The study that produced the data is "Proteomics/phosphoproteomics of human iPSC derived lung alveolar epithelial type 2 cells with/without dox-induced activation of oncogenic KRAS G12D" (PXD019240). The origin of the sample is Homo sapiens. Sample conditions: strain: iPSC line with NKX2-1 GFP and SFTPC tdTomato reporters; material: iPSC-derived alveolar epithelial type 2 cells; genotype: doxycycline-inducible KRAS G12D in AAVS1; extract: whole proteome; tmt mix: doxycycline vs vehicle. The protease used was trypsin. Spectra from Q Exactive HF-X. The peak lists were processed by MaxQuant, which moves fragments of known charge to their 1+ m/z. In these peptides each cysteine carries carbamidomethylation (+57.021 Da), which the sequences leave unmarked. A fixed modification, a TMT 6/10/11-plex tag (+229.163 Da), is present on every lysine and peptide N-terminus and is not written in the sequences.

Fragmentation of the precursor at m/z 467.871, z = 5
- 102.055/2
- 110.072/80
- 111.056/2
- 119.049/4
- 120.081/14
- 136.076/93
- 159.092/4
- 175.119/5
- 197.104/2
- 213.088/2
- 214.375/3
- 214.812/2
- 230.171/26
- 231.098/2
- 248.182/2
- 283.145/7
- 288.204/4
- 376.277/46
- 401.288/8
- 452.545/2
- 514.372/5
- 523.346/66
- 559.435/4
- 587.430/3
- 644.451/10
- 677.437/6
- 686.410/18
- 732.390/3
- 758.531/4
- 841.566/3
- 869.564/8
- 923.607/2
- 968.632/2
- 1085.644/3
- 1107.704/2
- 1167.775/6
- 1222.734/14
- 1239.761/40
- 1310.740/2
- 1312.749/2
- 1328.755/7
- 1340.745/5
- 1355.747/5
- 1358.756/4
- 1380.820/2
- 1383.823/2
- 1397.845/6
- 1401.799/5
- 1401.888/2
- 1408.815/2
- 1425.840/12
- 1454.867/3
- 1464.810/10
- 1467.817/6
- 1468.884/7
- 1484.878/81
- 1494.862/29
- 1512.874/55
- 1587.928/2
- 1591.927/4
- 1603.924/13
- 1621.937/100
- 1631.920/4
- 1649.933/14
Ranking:
1) KGPQVRDWSHYFK	99%
Bond coverage: 10 of 12
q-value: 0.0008
Protein match: Keratin, type I cytoskeletal 18 (KRT18, P05783)
Location: 119-131
Organism: Homo sapiens
Order taken from the database: P3-Q4, R6-D7
Fragment matches: 376.277 is y1 +K, 523.346 is y2 +F, 686.410 is y3 +Y, 587.430 is b1 +K, 644.451 is b2 +G, 869.564 is b4 +PQ, 968.632 is b5 +V, 1239.761 is b7 +RD, 1425.840 is b8 +W, 1512.874 is b9 +S, 1649.933 is b10 +H, 1107.704 is b6-NH3, 1222.734 is b7-NH3, 1408.815 is b8-NH3, 1494.862 is b9-H2O, 1631.920 is b10-H2O, 559.435 is a1, 841.566 is a4, 1397.845 is a8, 1484.878 is a9, 1621.937 is a10, 110.072 is imm. H, 120.081 is imm. F, 136.076 is imm. Y, 159.092 is imm. W, 230.171 is tag ion